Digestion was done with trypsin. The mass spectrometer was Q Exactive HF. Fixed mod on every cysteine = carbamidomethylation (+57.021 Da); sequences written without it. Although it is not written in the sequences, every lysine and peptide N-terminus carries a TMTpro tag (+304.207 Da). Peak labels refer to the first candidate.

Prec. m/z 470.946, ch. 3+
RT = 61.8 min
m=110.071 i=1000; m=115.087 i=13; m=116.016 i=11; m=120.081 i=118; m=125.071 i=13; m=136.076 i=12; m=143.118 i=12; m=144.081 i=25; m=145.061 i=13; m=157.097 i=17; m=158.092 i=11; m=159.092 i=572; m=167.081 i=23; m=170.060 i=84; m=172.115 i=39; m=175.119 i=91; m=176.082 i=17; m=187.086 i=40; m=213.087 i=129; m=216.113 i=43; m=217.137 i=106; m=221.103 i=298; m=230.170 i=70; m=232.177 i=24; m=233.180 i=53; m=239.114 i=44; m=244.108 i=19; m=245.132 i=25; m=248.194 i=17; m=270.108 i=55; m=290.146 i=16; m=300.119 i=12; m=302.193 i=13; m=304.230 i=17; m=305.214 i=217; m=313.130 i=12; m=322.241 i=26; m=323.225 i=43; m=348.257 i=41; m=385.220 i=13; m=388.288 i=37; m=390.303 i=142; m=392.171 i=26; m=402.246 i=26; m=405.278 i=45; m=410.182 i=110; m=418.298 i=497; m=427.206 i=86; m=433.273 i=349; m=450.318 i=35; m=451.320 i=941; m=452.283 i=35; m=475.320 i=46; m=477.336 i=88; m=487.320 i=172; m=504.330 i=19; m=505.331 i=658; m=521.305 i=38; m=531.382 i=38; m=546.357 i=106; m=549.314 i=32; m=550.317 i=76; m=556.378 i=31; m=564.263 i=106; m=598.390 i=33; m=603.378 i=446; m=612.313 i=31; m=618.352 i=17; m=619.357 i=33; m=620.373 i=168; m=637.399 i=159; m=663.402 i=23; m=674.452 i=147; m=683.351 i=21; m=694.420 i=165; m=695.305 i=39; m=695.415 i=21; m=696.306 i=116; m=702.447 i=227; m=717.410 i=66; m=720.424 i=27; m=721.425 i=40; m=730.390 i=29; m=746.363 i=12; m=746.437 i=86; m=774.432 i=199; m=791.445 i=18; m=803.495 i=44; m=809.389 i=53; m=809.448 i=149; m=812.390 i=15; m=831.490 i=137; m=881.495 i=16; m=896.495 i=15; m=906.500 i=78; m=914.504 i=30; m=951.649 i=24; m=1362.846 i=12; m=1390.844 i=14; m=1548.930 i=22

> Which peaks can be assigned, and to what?
* 451.320 = y1
* 637.399 = y2
* 694.420 = y3
* 809.448 = y4
* 906.500 = y5
* 418.298 = b1
* 505.331 = b2
* 717.410 = b4
* 774.432 = b5
* 620.373 = y2-17
* 487.320 = b2-18
* 390.303 = a1
* 477.336 = a2
* 746.437 = a5
* 213.087 = int PN[Deamidated]
* 216.113 = int GW-28
* 244.108 = int GW
* 270.108 = int PN[Deamidated]G
* 300.119 = int SPN[Deamidated]
* 159.092 = immonium W
* 305.214 = intact tag

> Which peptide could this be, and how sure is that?
LSPN[Deamidated]GWK
Match confidence: 99%

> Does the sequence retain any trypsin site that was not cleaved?
No site was missed.

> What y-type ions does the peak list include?
y1, y2, y3, y4 and y5.

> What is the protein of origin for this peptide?
2,4-dienoyl-CoA reductase [(3E)-enoyl-CoA-producing], mitochondrial (Decr1, Q64591), residues 156 to 162.